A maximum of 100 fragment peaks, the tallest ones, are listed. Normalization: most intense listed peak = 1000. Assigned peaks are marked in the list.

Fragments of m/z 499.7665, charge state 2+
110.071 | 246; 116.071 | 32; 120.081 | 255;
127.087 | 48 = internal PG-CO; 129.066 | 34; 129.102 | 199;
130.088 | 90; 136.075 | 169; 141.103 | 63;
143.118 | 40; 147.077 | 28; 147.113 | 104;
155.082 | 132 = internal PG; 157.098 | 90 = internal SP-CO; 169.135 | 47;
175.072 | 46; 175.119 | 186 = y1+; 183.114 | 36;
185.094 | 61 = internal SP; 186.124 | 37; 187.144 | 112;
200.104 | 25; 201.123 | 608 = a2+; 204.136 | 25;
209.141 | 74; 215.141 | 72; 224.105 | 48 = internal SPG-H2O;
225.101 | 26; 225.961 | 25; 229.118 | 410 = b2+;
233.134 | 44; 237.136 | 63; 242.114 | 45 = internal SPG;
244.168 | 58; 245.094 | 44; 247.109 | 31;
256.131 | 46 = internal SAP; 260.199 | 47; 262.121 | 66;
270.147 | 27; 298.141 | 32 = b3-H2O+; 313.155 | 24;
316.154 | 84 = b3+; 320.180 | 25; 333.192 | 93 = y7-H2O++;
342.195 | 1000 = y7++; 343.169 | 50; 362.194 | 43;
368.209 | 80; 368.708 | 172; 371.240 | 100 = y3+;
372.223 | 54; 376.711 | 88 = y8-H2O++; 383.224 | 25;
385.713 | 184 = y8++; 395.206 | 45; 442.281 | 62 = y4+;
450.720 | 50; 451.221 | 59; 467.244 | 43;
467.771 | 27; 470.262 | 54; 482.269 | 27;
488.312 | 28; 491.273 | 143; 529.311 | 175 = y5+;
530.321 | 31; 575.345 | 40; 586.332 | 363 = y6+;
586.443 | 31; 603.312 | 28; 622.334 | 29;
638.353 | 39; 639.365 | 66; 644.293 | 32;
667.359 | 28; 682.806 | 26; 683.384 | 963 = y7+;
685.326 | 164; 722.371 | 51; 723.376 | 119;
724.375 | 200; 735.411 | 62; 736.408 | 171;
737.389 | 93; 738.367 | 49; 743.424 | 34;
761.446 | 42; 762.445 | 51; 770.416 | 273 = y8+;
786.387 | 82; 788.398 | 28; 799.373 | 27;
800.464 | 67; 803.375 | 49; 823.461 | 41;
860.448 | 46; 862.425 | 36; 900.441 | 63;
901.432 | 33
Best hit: DLSPGSAPVR (confidence 99%)
PTMs: none
Molecular formula: C42H71N13O15
Calculated mass: 997.5193 Da
Mass error: -0.8 ppm
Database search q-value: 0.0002

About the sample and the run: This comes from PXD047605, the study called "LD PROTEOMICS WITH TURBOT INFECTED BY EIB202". The biological material was derived from Scophthalmus maximus. Experimental condition: material: liver lipid droplets; time: 48 hours post-injection; treatment: PBS injection (control). Protease: trypsin. The fragmentation method was HCD, and the measurements were made on Q Exactive HF.